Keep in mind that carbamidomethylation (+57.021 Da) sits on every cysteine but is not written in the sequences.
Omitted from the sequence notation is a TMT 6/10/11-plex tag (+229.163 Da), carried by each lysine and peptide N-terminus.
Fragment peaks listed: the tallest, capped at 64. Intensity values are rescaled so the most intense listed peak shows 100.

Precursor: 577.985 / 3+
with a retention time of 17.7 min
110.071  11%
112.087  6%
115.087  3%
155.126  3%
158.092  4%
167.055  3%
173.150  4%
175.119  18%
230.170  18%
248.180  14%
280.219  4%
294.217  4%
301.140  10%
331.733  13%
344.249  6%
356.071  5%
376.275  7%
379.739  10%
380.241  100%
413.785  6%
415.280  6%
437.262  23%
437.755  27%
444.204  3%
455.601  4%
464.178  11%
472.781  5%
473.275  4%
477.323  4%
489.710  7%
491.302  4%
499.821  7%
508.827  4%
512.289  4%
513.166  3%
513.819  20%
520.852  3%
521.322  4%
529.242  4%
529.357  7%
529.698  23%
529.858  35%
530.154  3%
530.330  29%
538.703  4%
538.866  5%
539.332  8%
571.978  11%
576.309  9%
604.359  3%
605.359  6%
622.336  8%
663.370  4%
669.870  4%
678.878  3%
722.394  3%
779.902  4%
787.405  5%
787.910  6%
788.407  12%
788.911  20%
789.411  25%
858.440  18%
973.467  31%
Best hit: KGN(deam)DAPNSLSNR (almost certain)
Calculated mass: 1730.9317 Da; Backbone bonds with an ion: 9 of 11; Protein match: U5 small nuclear ribonucleoprotein TSSC4 (tssc4, Q0P4A6); Protein positions: 7-18; Protein's organism: Danio rerio; Measured neutral mass: 1730.933 Da; Residues the ladder does not order: G2-N3, P6-N7
Marked peaks:
110.071  11% = unassigned
112.087  6% = immonium R-NH3
115.087  3% = unassigned
155.126  3% = unassigned
158.092  4% = y1-NH3+
167.055  3% = unassigned
173.150  4% = unassigned
175.119  18% = y1+
230.170  18% = cleaved tag
248.180  14% = unassigned
280.219  4% = unassigned
294.217  4% = b1++
301.140  10% = unassigned
331.733  13% = unassigned
344.249  6% = unassigned
356.071  5% = unassigned
376.275  7% = unassigned
379.739  10% = unassigned
380.241  100% = b3++
413.785  6% = unassigned
415.280  6% = unassigned
437.262  23% = unassigned
437.755  27% = b4++
444.204  3% = unassigned
455.601  4% = unassigned
464.178  11% = unassigned
472.781  5% = unassigned
473.275  4% = b5++
477.323  4% = unassigned
489.710  7% = unassigned
491.302  4% = unassigned
499.821  7% = unassigned
508.827  4% = unassigned
512.289  4% = unassigned
513.166  3% = unassigned
513.819  20% = unassigned
520.852  3% = unassigned
521.322  4% = unassigned
529.242  4% = unassigned
529.357  7% = unassigned
529.698  23% = unassigned
529.858  35% = unassigned
530.154  3% = unassigned
530.330  29% = unassigned
538.703  4% = unassigned
538.866  5% = unassigned
539.332  8% = unassigned
571.978  11% = precursor-H2O+++
576.309  9% = y5+
604.359  3% = unassigned
605.359  6% = unassigned
622.336  8% = b8++
663.370  4% = unassigned
669.870  4% = b9-H2O++
678.878  3% = b9++
722.394  3% = b10++
779.902  4% = unassigned
787.405  5% = y7+
787.910  6% = unassigned
788.407  12% = unassigned
788.911  20% = unassigned
789.411  25% = unassigned
858.440  18% = y8+
973.467  31% = y9+

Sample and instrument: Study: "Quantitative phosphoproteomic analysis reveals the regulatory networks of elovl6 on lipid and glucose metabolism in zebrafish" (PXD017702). The sample was obtained from Danio rerio. Experimental condition: material: liver; extract: IMAC phosphopeptide enrichment; tmt mix: wild type and elovl6 knockout livers. Proteins were proteolysed with trypsin. Fragmentation was carried out by HCD, with Q Exactive Plus as the instrument.